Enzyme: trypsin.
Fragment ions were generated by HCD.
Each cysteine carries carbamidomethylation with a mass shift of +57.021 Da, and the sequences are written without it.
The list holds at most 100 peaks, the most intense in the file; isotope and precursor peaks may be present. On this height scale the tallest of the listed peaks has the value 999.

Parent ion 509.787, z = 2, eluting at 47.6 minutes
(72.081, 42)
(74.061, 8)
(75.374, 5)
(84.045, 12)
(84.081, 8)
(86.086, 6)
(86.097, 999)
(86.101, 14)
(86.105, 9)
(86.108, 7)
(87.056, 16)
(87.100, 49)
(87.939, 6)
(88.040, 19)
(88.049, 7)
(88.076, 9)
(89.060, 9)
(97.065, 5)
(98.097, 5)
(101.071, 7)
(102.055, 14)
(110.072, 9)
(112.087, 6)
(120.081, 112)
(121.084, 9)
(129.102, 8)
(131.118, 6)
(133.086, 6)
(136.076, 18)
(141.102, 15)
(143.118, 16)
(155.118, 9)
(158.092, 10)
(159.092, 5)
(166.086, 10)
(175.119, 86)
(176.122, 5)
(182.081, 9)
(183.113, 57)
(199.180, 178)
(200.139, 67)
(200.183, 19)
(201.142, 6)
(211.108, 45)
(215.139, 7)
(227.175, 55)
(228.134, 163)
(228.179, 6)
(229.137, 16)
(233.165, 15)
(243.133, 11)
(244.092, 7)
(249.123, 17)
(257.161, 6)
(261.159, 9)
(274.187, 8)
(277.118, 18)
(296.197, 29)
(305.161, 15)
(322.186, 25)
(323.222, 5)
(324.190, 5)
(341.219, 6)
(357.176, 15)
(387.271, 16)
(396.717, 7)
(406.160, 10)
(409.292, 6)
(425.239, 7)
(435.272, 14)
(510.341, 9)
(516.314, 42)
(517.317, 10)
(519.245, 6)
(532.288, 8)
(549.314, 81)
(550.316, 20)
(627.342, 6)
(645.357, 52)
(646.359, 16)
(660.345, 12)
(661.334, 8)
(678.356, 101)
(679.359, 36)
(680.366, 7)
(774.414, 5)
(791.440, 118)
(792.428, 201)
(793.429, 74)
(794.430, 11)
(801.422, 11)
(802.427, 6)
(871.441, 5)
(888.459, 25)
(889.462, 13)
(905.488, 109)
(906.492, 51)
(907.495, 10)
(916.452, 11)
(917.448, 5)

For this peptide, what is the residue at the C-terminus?
Arginine, i.e. R.

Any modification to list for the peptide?
Modifications to report: none.

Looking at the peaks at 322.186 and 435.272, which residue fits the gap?
The gap equals 113.086 and corresponds to leucine or isoleucine (L/I), which has a residue mass of 113.084.

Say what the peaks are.
84.045,immonium E-H2O
86.097,immonium L/I
87.056,immonium N
102.055,immonium E
112.087,immonium R-NH3
120.081,immonium F
121.084,immonium F M+1
158.092,y1-NH3
175.119,y1
176.122,y1 M+1
200.139,a2
201.142,a2 M+1
211.108,b2-NH3
215.139,internal IE-CO
228.134,b2
229.137,b2 M+1
233.165,internal LF-CO
243.133,internal IE
244.092,internal EN
261.159,internal LF
305.161,y2-NH3
322.186,y2
324.190,b3-NH3
341.219,b3
357.176,internal NIE
435.272,y3
532.288,y4-NH3
549.314,y4
550.316,y4 M+1
660.345,y5-H2O
661.334,y5-NH3
678.356,y5
679.359,y5 M+1
680.366,y5 M+2
774.414,y6-NH3
791.440,y6
888.459,y7-NH3
889.462,y7-NH3 M+1
905.488,y7
906.492,y7 M+1
907.495,y7 M+2

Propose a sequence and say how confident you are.
INIENLFR
How sure: 99%

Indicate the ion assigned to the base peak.
You are looking at immonium L/I at m/z 86.097, which corresponds to the immonium ion of leucine or isoleucine.